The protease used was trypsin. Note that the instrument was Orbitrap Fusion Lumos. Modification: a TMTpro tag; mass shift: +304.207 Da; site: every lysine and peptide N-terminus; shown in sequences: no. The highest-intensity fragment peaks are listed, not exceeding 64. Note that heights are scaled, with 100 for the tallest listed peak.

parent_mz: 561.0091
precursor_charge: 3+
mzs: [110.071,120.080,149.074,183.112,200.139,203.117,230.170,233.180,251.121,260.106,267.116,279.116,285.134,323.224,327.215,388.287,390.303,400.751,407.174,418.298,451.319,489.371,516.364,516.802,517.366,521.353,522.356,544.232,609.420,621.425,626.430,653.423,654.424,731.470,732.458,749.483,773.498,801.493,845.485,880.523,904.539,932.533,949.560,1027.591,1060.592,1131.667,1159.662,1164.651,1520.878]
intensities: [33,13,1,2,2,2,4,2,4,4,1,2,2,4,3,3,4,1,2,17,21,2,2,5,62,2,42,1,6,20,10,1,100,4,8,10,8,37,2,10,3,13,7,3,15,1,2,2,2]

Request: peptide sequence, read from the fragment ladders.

In neutral form, the 3+ precursor at m/z 561.0091 has a mass of 1680.005 Da.

y series, reading in from the C-terminus, initial value water plus a proton (19.018):
y1 451.319: +432.301 = K(+304.21)
y2 522.356: +71.037 = A
y3 621.425: +99.069 = V
y4 749.483: +128.058 = Q
y5 880.523: +131.040 = M
y6 1027.591: +147.068 = F
y7 1164.651: +137.060 = H
Delta mass, final y ion to intact peptide (MH+): 516.36 = a gap, perhaps L/I + V, after taking off the terminal +304.21

The b series goes from the N-terminus, and its starting value is a proton (1.007):
b1 418.298: +417.291 = L/I with the terminal +304.21
b2 517.366: +99.068 = V
b3 654.424: +137.058 = H
b4 801.493: +147.069 = F
b5 932.533: +131.040 = M
b6 1060.592: +128.059 = Q
b7 1159.662: +99.070 = V
Difference between MH+ less water and the last b ion: 503.34 = a gap, perhaps A + K(+304.21)

The match is the peptide LVHFMQVAK. Its calculated mass is 1680.004 Da. The ladders do not distinguish L from I.

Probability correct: 0.99
Fragment matches: 451.319 y1 +K; 522.356 y2 +A; 621.425 y3 +V; 749.483 y4 +Q; 880.523 y5 +M; 1027.591 y6 +F; 1164.651 y7 +H; 418.298 b1 +L; 517.366 b2 +V; 654.424 b3 +H; 801.493 b4 +F; 932.533 b5 +M; 1060.592 b6 +Q; 1159.662 b7 +V; 731.470 y4-H2O; 732.458 y4-NH3; 390.303 a1; 489.371 a2; 626.430 a3; 773.498 a4; 904.539 a5; 1131.667 a7; 251.121 internal FM-CO; 260.106 internal MQ; 279.116 internal FM; 285.134 internal HF; 407.174 internal FMQ; 544.232 internal HFMQ; 110.071 imm. H; 120.080 imm. F